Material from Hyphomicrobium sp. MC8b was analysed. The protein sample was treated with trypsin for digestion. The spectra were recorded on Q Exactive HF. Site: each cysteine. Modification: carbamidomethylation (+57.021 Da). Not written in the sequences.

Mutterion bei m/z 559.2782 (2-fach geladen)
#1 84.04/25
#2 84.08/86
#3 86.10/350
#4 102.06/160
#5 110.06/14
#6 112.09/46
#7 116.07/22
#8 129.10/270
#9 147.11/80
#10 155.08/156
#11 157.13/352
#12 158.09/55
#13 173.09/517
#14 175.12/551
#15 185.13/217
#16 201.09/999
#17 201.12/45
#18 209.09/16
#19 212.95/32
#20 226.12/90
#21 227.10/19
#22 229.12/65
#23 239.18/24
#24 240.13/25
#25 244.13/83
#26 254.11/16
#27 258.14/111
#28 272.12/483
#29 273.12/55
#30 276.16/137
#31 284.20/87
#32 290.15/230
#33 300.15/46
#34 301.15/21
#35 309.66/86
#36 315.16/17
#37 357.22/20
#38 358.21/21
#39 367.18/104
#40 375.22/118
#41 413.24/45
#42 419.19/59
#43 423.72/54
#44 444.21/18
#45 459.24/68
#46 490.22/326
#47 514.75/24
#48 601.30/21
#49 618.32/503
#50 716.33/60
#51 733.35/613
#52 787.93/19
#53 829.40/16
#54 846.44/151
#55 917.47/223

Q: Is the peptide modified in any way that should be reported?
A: No reportable modification.

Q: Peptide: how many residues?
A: 10 amino acid residues.

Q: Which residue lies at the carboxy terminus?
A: Arginine [R].

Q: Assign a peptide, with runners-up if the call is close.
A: AEAIDKAEDR, 99%

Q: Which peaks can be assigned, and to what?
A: imm. E-H2O 84.04; imm. K-NH3 84.08; imm. L/I 86.10; imm. E 102.06; imm. R-NH3 112.09; int(AI-CO) 157.13; y1-NH3 158.09; a2 173.09; y1 175.12; int(AI) 185.13; b2 201.09; int(ID-CO) 201.12; int(ID) 229.12; a3 244.13; b3-H2O 254.11; b3 272.12; y2-NH3 273.12; y2 290.15; int(AID) 300.15; y5-NH3^2 301.15; y5^2 309.66; int(DKA) 315.16; y6^2 367.18; y3 419.19; y7^2 423.72; int(DKAE) 444.21; y8^2 459.24; y4 490.22; y9-H2O^2 514.75; y5-NH3 601.30; y5 618.32; y6-NH3 716.33; y6 733.35; y7-NH3 829.40; y7 846.44; y8 917.47

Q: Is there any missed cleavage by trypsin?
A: 1, namely after K6.

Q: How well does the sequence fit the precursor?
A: The deviation from the calculated m/z of 559.2778 is +0.7 ppm.